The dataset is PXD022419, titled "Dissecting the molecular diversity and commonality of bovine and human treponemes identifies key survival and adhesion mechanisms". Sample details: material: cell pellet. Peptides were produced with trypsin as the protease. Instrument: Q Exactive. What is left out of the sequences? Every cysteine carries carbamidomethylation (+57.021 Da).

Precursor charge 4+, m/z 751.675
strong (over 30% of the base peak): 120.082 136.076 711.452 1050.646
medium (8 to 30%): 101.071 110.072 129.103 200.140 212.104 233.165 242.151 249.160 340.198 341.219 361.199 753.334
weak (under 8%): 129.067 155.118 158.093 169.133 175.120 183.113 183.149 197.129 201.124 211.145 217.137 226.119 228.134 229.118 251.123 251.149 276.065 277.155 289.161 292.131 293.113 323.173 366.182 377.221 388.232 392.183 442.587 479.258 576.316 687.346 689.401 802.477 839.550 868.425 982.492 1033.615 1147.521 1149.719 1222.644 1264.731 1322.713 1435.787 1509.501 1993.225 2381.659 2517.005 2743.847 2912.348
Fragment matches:
101.071 a2
110.072 H immonium
129.067 b2
136.076 Y immonium
158.093 y1-NH3
169.133 int. VP-CO
175.120 y1
183.149 int. PL-CO
197.129 int. VP
201.124 int. LD-CO
211.145 int. PL
212.104 int. PN
229.118 int. LD
242.151 b3
249.160 int. LY-CO
251.149 int. LH
277.155 int. LY
289.161 y3
292.131 int. GAY
293.113 int. YE
340.198 int. PNK
388.232 y4
392.183 int. YID
576.316 int. PLHLD
689.401 int. PLHLDI
711.452 y7
839.550 y8
1033.615 y10-NH3
1050.646 y10
1149.719 y11
1222.644 b11
1264.731 y12
Peptide matches:
1. GALYEPLHLDILGAYIDVPNKPIIVGGR (highly likely)
Modified residues: none
Formula: C140H223N35O38
Calculated monoisotopic mass: 3002.6593 Da
Bonds covered: 11 of 27
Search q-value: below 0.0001
Protein: Pyruvate:ferredoxin (Flavodoxin) oxidoreductase (nifJ, A0AAE6IUL6)
Order taken from the database: G1-A2, Y4-I11, L12-I16, P19-N20, P22-I24